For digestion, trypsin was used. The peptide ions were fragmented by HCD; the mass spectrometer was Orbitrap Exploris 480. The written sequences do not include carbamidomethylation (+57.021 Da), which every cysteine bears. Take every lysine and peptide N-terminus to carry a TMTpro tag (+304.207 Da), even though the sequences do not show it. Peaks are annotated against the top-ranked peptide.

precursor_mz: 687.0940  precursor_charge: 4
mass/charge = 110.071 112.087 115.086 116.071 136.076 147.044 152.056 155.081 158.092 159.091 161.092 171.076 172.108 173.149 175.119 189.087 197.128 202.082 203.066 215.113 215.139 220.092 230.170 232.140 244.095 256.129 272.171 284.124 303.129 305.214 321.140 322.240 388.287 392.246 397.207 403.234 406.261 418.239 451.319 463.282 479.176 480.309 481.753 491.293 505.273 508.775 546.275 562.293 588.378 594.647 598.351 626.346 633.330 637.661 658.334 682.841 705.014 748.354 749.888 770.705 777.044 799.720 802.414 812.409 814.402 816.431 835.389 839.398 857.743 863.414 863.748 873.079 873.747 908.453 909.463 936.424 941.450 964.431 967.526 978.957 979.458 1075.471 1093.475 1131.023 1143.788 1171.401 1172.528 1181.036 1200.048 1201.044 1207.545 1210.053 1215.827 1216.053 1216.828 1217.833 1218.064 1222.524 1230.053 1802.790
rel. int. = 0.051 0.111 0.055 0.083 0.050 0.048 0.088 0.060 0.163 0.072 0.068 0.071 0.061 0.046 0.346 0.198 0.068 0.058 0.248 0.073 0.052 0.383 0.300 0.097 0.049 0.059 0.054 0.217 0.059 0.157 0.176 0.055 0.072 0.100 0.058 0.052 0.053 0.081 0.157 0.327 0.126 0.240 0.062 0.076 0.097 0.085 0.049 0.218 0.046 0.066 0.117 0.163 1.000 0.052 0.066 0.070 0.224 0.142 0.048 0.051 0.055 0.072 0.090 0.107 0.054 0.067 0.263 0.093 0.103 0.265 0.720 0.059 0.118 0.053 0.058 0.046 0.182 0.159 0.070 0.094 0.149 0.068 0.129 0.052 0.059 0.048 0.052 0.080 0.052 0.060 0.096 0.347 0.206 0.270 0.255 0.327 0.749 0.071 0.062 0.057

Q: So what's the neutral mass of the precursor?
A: 2744.347 Da. Working: subtract the proton mass 1.00728 from the m/z, then multiply by 4.

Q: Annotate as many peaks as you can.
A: 112.087 [immonium R-NH3], 158.092 [y1-NH3], 159.091 [immonium W], 175.119 [y1], 215.113 [y2-NH3], 232.140 [y2], 303.129 [int(AGSS)], 305.214 [tag ion], 418.239 [y4], 481.753 [b5(2+)], 491.293 [b1], 505.273 [y5], 546.275 [b6(2+)], 562.293 [y6], 594.647 [b9(3+)], 633.330 [y7], 637.661 [b10(3+)], 682.841 [prec-NH3(4+)], 705.014 [b12(3+)], 748.354 [y8], 816.431 [b4-NH3], 835.389 [y9], 964.431 [y10], 1075.471 [y11-H2O], 1093.475 [y11], 1222.524 [y12]

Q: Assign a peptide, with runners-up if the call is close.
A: WGREEEKEEESDAGSSVGR [confident]

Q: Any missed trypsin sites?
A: 2, on the C-terminal side of R3 and K7.